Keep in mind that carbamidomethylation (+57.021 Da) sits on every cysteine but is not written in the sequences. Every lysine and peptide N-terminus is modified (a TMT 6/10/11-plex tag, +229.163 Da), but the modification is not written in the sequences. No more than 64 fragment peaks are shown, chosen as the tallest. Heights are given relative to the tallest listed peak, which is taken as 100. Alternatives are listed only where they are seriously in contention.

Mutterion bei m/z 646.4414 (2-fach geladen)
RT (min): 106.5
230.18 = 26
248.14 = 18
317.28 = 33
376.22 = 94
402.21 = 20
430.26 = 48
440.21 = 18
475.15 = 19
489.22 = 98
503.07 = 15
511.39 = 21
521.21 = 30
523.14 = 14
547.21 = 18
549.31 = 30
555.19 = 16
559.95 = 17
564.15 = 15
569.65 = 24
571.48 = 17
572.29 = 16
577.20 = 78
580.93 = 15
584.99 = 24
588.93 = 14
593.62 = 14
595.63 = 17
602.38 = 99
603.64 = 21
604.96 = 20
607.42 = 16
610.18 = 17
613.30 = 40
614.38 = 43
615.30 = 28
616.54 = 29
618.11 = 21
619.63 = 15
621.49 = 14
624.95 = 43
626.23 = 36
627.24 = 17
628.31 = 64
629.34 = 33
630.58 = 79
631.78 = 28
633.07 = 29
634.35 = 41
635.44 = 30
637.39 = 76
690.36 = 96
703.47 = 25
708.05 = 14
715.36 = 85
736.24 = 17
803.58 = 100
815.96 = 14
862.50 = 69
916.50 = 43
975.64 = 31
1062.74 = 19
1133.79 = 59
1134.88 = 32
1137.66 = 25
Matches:
  SLFLIIK (prob. 0.50)
  SLFILLK (prob. 0.50)
These differ only by I and L, which have the same mass.
Fragment matches (first sequence): 803.58 b5; 602.38 y3; 489.22 y2; 690.36 b4; 376.22 y1; 715.36 y4; 577.20 b3; 637.39 parent-H2O²⁺; 862.50 y5; 430.26 b2; 916.50 b6; 317.28 b1; 975.64 y6; 549.31 a3; 402.21 a2

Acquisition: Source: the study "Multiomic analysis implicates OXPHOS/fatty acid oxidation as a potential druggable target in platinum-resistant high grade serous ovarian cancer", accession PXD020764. Organism(s): Homo sapiens. The sample: material: cells; health: high grade serous ovarian cancer; extract: acetyl-lysine peptide enrichment (acetylome); multiplexed conditions: cell line pairs (platinum-sensitive and resistant), carboplatin 8 h, 24 h or vehicle, plus bridge channel. Digestion protease: trypsin. Data were collected with CID fragmentation on Orbitrap Fusion. Fragment masses are of low resolution, good to about 0.5 m/z.